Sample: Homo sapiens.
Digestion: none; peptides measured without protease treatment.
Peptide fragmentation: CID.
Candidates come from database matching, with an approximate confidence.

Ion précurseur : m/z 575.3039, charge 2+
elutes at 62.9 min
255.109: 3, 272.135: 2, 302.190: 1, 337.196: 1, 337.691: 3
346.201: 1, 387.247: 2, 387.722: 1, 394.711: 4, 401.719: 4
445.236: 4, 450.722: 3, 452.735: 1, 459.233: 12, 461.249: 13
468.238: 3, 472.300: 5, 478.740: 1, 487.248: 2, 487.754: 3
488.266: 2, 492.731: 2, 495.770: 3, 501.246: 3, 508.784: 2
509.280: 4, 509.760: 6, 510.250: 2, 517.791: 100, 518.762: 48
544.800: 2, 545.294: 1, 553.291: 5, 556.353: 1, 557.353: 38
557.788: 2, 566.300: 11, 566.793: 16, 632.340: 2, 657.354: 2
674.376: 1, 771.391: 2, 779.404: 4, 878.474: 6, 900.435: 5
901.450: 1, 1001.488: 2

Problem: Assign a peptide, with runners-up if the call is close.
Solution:
1. DRVFRNETL | 99%

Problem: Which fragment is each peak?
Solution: y8(2+) at 517.791 | p-NH3(2+) at 566.793 | b7(2+) at 459.233 | p-H2O(2+) at 566.300 | b8(2+) at 509.760 | y7 at 878.474 | b7-NH3 at 900.435 | y8-NH3(2+) at 509.280 | b6(2+) at 394.711 | y6 at 779.404 | b2-NH3 at 255.109 | b5(2+) at 337.691 | b4-NH3 at 501.246 | b7-NH3(2+) at 450.722 | y5 at 632.340 | b2 at 272.135 | y8-H2O(2+) at 508.784 | b8-NH3 at 1001.488 | b6-NH3 at 771.391 | b5 at 674.376

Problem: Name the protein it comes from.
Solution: Phenylalanine--tRNA ligase alpha subunit (FARSA, Q9Y285), residues 354 to 362.